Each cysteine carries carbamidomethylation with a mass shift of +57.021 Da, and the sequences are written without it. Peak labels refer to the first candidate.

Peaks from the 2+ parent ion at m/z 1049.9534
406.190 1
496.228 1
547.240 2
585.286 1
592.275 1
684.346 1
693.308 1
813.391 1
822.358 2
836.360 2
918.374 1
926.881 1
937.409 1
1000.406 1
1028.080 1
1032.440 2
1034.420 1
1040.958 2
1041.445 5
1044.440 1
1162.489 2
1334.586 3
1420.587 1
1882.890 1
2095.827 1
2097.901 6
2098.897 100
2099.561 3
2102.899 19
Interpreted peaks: y4 (406.190); y5 +W (592.275); y6 +T (693.308); y7 +E (822.358); y10 +NPE (1162.489); y12 +AT (1334.586); y17^2 (926.881); y18^2 +F (1000.406); b5 (547.240); b8 +SMA (836.360); b9 +T (937.409); y17-NH3^2 (918.374); b10-NH3 (1034.420); precursor-H2O^2 (1040.958); precursor-NH3^2 (1041.445); precursor (2098.897)
Putative IDs:
  VFADNSMATNPEETWSDGK | secure
PTMs: none | Chemical formula: C89H131N23O34S | Theoretical neutral mass: 2097.8949 Da | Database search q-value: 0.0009 | Source protein: D-xylose 1-dehydrogenase (NADP(+), D-xylono-1,5-lactone-forming) (PDIGIT_LOCUS15147, A0A9W4XX53) | Protein's organism: Periconia digitata | Precursor neutral mass: 2097.892 Da

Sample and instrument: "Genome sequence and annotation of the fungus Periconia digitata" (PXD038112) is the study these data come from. Taxon: Periconia digitata. Conditions of this sample: strain: Y3 (CNCM I-4278); material: mycelium. Peptides were generated by digestion with trypsin. MS used: timsTOF Pro.